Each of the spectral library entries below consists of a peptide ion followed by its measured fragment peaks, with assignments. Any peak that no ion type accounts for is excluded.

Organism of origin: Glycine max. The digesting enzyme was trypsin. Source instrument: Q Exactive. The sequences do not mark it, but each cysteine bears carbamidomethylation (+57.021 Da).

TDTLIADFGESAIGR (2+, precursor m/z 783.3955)
1135.568 = 3856 "y11"
1022.492 = 9999 "y10"
951.454 = 3452 "y9"
836.431 = 6370 "y8"
689.352 = 2764 "y7"
503.294 = 2645 "y5"
431.213 = 724 "b4"
413.202 = 3190 "b4-H2O"
345.226 = 436 "y3"
318.130 = 6332 "b3"
300.153 = 722 "internal IAD"
300.120 = 6249 "b3-H2O"
232.140 = 759 "y2"
227.175 = 365 "internal LI"
217.082 = 5523 "b2"
215.139 = 1860 "internal TL"
199.179 = 444 "internal LI-CO"
197.127 = 362 "internal TL-H2O"
189.088 = 440 "a2"
187.144 = 1742 "internal TL-CO"
175.119 = 2411 "y1"
120.081 = 4653 "immonium F"
112.087 = 368 "immonium R-NH3"
Match confidence: 99%

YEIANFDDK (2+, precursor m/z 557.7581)
822.402 = 457 "y7"
709.316 = 738 "y6"
638.279 = 444 "y5"
524.236 = 643 "y4"
378.130 = 220 "internal FDD"
377.171 = 660 "y3"
299.172 = 455 "internal IAN"
293.114 = 1564 "b2"
265.118 = 3408 "a2"
262.140 = 1316 "y2"
262.118 = 232 "internal NF"
244.128 = 125 "y2-H2O"
234.124 = 378 "internal NF-CO"
186.087 = 630 "internal AN"
185.129 = 481 "internal IA"
157.134 = 327 "internal IA-CO"
147.113 = 1070 "y1"
136.076 = 9999 "immonium Y"
130.086 = 551 "y1-NH3"
129.103 = 1409 "y1-H2O"
120.081 = 3327 "immonium F"
102.055 = 593 "immonium E"
88.040 = 109 "immonium D"
87.056 = 464 "immonium N"
86.097 = 4777 "immonium L/I"
84.082 = 1268 "immonium K-NH3"
84.045 = 417 "immonium E-H2O"
Match confidence: 99%

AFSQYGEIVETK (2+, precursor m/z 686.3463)
1153.567 = 319 "y10"
938.490 = 1296 "y8"
775.432 = 1184 "y7"
589.353 = 806 "y5"
476.273 = 1059 "y4"
463.219 = 402 "internal YGEI"
377.202 = 1269 "y3"
359.192 = 1970 "y3-H2O"
350.135 = 1257 "internal YGE"
300.156 = 1136 "internal GEI"
248.161 = 2510 "y2"
235.108 = 641 "internal FS"
230.151 = 269 "y2-H2O"
229.119 = 1012 "internal VE"
221.092 = 322 "internal YG"
219.113 = 2634 "b2"
217.099 = 253 "internal FS-H2O"
216.098 = 2496 "internal SQ"
213.161 = 954 "internal IV"
207.114 = 324 "internal FS-CO"
201.124 = 394 "internal VE-CO"
198.087 = 331 "internal SQ-H2O"
191.118 = 6694 "a2"
187.072 = 964 "internal GE"
185.165 = 725 "internal IV-CO"
147.113 = 2502 "y1"
136.076 = 2257 "immonium Y"
130.087 = 853 "y1-NH3"
129.103 = 3186 "y1-H2O"
120.081 = 9999 "immonium F"
102.056 = 825 "immonium E"
101.072 = 1916 "immonium Q"
Match confidence: 99%

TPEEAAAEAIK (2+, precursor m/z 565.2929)
931.471 = 734 "y9"
802.424 = 288 "y8"
673.380 = 313 "y7"
602.350 = 381 "y6"
460.276 = 335 "y4"
356.147 = 316 "internal PEE"
343.161 = 814 "internal EAAA"
331.235 = 902 "y3"
272.126 = 1017 "internal EAA"
260.197 = 881 "y2"
199.108 = 2724 "b2"
181.097 = 374 "b2-H2O"
171.113 = 1604 "a2"
147.113 = 3296 "y1"
130.086 = 2666 "y1-NH3"
129.102 = 5117 "y1-H2O"
102.055 = 1893 "immonium E"
86.097 = 9999 "immonium L/I"
84.082 = 4338 "immonium K-NH3"
84.045 = 2001 "immonium E-H2O"
Match confidence: 99%